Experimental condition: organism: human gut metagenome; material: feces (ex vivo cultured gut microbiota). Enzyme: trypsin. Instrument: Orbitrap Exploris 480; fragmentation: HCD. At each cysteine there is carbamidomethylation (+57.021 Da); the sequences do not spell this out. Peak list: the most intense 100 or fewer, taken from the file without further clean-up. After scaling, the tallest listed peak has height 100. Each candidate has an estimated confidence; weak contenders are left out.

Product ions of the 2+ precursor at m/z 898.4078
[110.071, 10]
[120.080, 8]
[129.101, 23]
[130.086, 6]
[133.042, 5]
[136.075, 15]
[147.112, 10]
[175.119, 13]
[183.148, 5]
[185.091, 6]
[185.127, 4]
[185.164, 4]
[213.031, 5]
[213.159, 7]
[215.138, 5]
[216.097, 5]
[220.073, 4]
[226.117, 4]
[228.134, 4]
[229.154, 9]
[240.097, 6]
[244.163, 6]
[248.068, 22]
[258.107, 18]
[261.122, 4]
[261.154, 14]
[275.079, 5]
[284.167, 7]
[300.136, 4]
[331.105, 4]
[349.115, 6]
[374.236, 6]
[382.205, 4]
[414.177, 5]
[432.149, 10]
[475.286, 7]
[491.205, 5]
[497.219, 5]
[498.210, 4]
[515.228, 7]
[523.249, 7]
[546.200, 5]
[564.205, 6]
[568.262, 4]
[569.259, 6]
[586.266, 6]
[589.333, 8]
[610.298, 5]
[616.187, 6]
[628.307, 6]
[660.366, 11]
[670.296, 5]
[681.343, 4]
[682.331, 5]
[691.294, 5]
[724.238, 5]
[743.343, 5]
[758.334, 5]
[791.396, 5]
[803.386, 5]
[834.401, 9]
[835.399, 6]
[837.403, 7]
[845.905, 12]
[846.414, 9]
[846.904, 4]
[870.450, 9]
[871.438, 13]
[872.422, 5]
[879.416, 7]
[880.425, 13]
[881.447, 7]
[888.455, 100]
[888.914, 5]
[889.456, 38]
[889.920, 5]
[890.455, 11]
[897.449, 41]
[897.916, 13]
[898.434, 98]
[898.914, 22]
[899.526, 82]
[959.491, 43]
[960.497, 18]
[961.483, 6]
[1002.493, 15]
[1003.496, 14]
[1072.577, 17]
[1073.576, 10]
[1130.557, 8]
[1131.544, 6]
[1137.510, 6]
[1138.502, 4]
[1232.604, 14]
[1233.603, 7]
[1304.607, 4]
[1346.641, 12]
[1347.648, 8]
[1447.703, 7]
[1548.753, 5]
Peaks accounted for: 888.455 -> y8+, 959.491 -> y9+, 889.456 -> y8+ M+1, 129.101 -> y1-H2O+, 248.068 -> b2+, 960.497 -> y9+ M+1, 1072.577 -> y10+, 261.154 -> y2+, 1232.604 -> y11+, 871.438 -> y8-NH3+, 1346.641 -> y12+, 660.366 -> y6+, 890.455 -> y8+ M+2, 147.112 -> y1+, 432.149 -> b4-H2O+, 1073.576 -> y10+ M+1, 870.450 -> y8-H2O+, 1347.648 -> y12+ M+1, 589.333 -> y5+, 475.286 -> y4+, 1233.603 -> y11+ M+1, 1447.703 -> y13+, 515.228 -> internal PMANT, 130.086 -> y1-NH3+, 628.307 -> internal PMANTL, 564.205 -> b5+, 374.236 -> y3+, 349.115 -> b3+, 724.238 -> b6+, 546.200 -> b5-H2O+, 216.097 -> internal TN, 275.079 -> internal NC, 133.042 -> immonium C(cam), 414.177 -> internal PMAN, 215.138 -> internal TL, 791.396 -> y7+, 1548.753 -> y14+, 228.134 -> internal LN, 220.073 -> a2+, 185.127 -> internal LA, 300.136 -> internal APM, 331.105 -> b3-H2O+
Best hit: SCTTNCLAPMANTLNK
ID confidence: 99%
Alternative assignments: none close
Modified residues: only the fixed ones | Molecular formula: C71H122N22O26S3 | Monoisotopic mass: 1794.8063 Da | Precursor mass error: -2.9 ppm | Cleavages seen: 14 of 15 | Measured neutral mass: 1794.801 Da